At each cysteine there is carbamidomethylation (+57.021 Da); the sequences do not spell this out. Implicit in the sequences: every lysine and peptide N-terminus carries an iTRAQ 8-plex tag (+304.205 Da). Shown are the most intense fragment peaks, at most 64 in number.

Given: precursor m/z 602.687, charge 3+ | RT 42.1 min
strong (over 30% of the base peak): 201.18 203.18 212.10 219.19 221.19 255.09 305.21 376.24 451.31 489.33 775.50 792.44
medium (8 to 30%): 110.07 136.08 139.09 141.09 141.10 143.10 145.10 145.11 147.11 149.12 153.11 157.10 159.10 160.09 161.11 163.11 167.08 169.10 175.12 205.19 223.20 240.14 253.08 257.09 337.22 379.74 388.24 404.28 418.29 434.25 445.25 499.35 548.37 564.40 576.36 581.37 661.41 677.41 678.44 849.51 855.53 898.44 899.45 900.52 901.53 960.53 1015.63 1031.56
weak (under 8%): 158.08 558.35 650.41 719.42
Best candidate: ALSTDPAAPNLK
Probability: 0.99
Chemical formula: C66[13C]14H136N20[15N]2O24 | Explained intensity: 36% | Bond coverage: 10 of 11 | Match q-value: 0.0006 | Measured neutral mass: 1805.039 Da | Order not shown by the fragments: P6-A7
Explained peaks:
b1 376.24
y4-17^2 379.74
y4^2 388.24
y1 451.31
b2 489.33
a3 548.37
b3-18 558.35
y2 564.40
b3 576.36
y3-17 661.41
b4 677.41
y3 678.44
y4 775.50
b5 792.44
b7 960.53
b8 1031.56

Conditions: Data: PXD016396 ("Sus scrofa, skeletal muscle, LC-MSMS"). The sample originates from Sus scrofa domesticus. Recorded for this sample: run type: fraction series; strain: Duroc x Landrace x Large White crossbred; material: longissimus dorsi skeletal muscle; multiplexed diets: control (1.31% lysine), lysine deficiency (0.83% lysine), lysine rescue, pooled reference; fraction: 14. The sample was digested using trypsin. The instrument was Orbitrap Fusion, and the fragmentation method was HCD.